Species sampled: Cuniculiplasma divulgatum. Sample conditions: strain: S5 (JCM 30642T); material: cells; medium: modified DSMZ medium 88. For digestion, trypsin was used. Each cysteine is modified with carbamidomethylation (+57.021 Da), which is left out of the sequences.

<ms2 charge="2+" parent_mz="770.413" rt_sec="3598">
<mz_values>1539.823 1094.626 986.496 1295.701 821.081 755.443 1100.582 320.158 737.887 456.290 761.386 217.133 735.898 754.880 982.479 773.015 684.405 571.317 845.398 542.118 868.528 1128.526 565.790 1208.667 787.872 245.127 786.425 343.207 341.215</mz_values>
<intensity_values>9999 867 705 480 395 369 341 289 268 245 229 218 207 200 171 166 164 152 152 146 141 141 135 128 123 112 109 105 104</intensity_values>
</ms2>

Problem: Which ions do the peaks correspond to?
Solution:
m/z 217.133: a2
m/z 245.127: b2
m/z 343.207: y3
m/z 456.290: y4
m/z 571.317: y5
m/z 684.405: y6
m/z 755.443: y7
m/z 868.528: y8
m/z 1094.626: y10
m/z 1208.667: y11
m/z 1295.701: y12
m/z 1539.823: parent

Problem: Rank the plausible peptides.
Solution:
1) IMSNPELAIDLPAR (99%)

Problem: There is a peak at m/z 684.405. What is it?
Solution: Identity of m/z 684.405: y6 - the last 6 residues (IDLPAR), charge 1+.